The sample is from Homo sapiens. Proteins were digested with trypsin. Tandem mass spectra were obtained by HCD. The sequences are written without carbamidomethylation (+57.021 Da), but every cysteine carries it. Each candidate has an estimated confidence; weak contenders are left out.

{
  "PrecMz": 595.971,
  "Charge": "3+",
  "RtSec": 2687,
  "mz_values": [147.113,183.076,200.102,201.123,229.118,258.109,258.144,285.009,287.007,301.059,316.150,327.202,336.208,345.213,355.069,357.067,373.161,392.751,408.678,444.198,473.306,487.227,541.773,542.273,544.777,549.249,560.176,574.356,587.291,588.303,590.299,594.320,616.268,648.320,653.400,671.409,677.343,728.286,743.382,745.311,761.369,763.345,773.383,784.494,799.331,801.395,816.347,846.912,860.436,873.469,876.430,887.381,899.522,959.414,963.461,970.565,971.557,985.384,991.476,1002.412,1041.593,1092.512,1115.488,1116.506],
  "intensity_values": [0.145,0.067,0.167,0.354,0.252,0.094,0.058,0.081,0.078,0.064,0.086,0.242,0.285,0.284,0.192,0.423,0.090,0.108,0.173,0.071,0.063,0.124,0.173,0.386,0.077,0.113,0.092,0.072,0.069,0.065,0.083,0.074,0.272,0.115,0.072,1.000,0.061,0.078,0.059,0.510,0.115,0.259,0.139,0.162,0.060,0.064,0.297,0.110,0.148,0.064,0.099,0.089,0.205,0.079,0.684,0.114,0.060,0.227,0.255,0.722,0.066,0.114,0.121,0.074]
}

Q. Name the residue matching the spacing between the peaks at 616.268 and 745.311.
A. A gap of 129.043 fits glutamate (E), residue mass 129.043.

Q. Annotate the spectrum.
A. 147.11 [y1+ +K], 345.21 [y3+ +PT], 473.31 [y4+ +K], 574.36 [y5+ +T], 671.41 [y6+ +P], 336.21 [y6++], 784.49 [y7+ +L], 392.75 [y7++], 899.52 [y8+ +D], 970.57 [y9+ +A], 1041.59 [y10+ +A], 487.23 [b4+], 616.27 [b5+ +E], 745.31 [b6+ +E], 373.16 [b6++], 816.35 [b7+ +A], 408.68 [b7++], 887.38 [b8+ +A], 444.20 [b8++], 1002.41 [b9+ +D], 1115.49 [b10+ +L], 327.20 [y3-H2O+], 653.40 [y6-H2O+], 728.29 [b6-NH3+], 799.33 [b7-NH3+], 985.38 [b9-NH3+], 549.25 [b10-H2O++], 761.37 [b14-NH3++], 590.30 [parent-NH3+++], 201.12 [int(DL-CO)], 229.12 [int(DL)], 258.11 [int(AAD)]

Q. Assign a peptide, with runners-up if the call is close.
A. (carb)-RSAEEEAADLPTKPTK - 0.99

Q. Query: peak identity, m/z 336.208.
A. m/z 336.208 is assigned as y6++, that is, the last 6 residues (PTKPTK), charge 2+.

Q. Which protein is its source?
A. PEST proteolytic signal-containing nuclear protein (PCNP, Q8WW12), residues 52 to 67.

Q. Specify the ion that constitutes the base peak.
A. m/z: 671.409 | Ion: y6+ | Description: the last 6 residues (PTKPTK), charge 1+